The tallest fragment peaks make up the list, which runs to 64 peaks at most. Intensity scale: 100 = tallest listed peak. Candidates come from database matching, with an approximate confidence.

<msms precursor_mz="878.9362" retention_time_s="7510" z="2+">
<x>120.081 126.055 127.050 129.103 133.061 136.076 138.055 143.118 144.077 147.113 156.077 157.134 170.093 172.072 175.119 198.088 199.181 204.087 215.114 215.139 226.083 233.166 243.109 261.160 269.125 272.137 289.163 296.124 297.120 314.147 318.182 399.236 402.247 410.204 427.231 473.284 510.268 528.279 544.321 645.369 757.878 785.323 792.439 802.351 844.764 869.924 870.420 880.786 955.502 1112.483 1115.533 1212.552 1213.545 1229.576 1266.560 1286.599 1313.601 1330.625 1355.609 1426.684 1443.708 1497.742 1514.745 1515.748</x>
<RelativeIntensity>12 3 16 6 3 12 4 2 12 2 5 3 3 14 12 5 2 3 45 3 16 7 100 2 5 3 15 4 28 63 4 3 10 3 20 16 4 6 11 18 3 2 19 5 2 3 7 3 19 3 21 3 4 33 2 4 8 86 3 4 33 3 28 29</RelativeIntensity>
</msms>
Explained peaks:
- y1+, 175.119
- y2+, 289.163
- y3+, 402.247
- y4+, 473.284
- y5+, 544.321
- y6+, 645.369
- y7+, 792.439
- y8+, 955.502
- y9+, 1115.533
- y10+, 1229.576
- y11+, 1330.625
- y12+, 1443.708
- y13+, 1514.745
- y13++, 757.878
- b1+, 172.072
- b2+, 243.109
- b3+, 314.147
- b4+, 427.231
- b5+, 528.279
- b7+, 802.351
- b9+, 1112.483
- b12+, 1355.609
- y2-NH3+, 272.137
- y10-NH3+, 1212.552
- y11-NH3+, 1313.601
- y12-NH3+, 1426.684
- b2-NH3+, 226.083
- b3-NH3+, 297.120
- b4-NH3+, 410.204
- b5-H2O+, 510.268
- b7-NH3+, 785.323
- b11-H2O+, 1266.560
- a1+, 144.077
- a2+, 215.114
- a4+, 399.236
- precursor-H2O++, 869.924
- precursor-NH3++, 870.420
- internal IT, 215.139
- F immonium, 120.081
- Y immonium, 136.076
- y10-NH3+ 13C, 1213.545
- y13+ 13C, 1515.748
Match: (cam)-NAAITNC(cam)YFTAAINR [80%]
Precursor neutral mass: 1755.858 Da

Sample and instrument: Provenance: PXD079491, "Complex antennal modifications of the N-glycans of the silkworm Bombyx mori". Derived from Bombyx mori. Silkworm proteins, HILIC-enriched and trypsin-digested in solution (or gel bands in-gel digested), run on an Ultimate 3000 nano-HPLC with PepMap precolumn and a Q Exactive HF by LC-MS/MS. Recorded for this sample: extract: HILIC glycopeptide enrichment, trypsin in-solution digest. Digestion enzyme: trypsin. The fragmentation method was HCD, and the measurements were made on Q Exactive HF.